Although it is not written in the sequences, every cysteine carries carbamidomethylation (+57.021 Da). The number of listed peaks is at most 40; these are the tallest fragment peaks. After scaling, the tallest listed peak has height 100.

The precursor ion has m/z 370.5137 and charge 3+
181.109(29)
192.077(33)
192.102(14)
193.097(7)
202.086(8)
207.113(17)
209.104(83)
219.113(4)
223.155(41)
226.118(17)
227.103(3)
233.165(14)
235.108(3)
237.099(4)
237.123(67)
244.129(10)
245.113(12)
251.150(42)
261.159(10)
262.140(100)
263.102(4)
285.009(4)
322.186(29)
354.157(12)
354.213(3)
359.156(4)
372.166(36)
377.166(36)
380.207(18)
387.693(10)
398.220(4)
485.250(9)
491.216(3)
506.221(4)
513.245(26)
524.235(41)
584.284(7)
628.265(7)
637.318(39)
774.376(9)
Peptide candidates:
1. TYAHLFDDK (near certain, 99%)
PTMs: none | Calculated monoisotopic mass: 1108.5189 Da | Cleavages seen: 5 of 8
Identified fragments:
m/z 181.109: int AH-CO
m/z 207.113: int YA-CO
m/z 209.104: int AH
m/z 223.155: int HL-CO
m/z 233.165: int LF-CO
m/z 235.108: int YA
m/z 237.123: a2
m/z 244.129: y2-H2O
m/z 245.113: y2-NH3
m/z 251.150: int HL
m/z 261.159: int LF
m/z 262.140: y2
m/z 263.102: int FD
m/z 322.186: int AHL
m/z 359.156: y3-H2O
m/z 372.166: int YAH
m/z 377.166: y3
m/z 387.693: y6²⁺
m/z 398.220: int HLF
m/z 485.250: int YAHL
m/z 491.216: int LFDD
m/z 506.221: y4-H2O
m/z 513.245: int HLFD
m/z 524.235: y4
m/z 637.318: y5
m/z 774.376: y6

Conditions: Proteins were proteolysed with trypsin. Fragmentation by HCD; spectra measured on Q Exactive.